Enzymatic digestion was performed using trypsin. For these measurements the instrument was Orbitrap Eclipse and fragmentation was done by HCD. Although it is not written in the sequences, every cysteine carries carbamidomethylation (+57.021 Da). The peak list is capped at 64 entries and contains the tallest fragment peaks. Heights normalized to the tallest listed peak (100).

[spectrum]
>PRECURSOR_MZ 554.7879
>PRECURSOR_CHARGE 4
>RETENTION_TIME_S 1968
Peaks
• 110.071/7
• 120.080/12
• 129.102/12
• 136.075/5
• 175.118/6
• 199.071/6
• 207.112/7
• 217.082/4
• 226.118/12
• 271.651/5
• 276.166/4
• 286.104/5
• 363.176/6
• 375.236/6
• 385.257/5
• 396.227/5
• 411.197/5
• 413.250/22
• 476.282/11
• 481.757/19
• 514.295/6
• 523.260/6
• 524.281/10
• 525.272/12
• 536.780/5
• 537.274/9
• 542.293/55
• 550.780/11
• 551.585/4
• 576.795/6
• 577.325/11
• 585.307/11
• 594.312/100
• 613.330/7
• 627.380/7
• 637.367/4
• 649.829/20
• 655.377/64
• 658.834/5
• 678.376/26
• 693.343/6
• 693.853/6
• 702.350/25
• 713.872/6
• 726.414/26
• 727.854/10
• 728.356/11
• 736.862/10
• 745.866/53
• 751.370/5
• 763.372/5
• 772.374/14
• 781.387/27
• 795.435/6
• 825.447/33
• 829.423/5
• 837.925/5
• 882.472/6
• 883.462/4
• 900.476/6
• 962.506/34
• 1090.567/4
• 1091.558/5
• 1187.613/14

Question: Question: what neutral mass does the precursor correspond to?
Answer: 2215.122 Da, the result of (m/z minus 1.00728) times 4.

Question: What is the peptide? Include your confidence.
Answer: KGNIELASSEPQHFTTTVTR
Certainty: 0.99

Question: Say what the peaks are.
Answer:
H immonium: 110.071
F immonium: 120.080
y1: 175.118
internal SE-H2O: 199.071
internal SE: 217.082
internal PQ: 226.118
b5(2+): 271.651
y2: 276.166
internal PQH: 363.176
y3: 375.236
a4: 385.257
b4-NH3: 396.227
b4: 413.250
y4: 476.282
y8(2+): 481.757
a5: 514.295
b5-H2O: 524.281
b5-NH3: 525.272
y9-H2O(2+): 536.780
y9-NH3(2+): 537.274
b5: 542.293
y5: 577.325
y10-H2O(2+): 585.307
y10(2+): 594.312
a6: 627.380
b6-H2O: 637.367
y11-H2O(2+): 649.829
b6: 655.377
y11(2+): 658.834
y6: 678.376
y12-H2O(2+): 693.343
y12(2+): 702.350
b7: 726.414
y13-H2O(2+): 736.862
y13(2+): 745.866
y14-H2O(2+): 772.374
y14(2+): 781.387
b8-H2O: 795.435
y7: 825.447
y15(2+): 837.925
b9-H2O: 882.472
b9: 900.476
y8: 962.506
y9: 1090.567
y10: 1187.613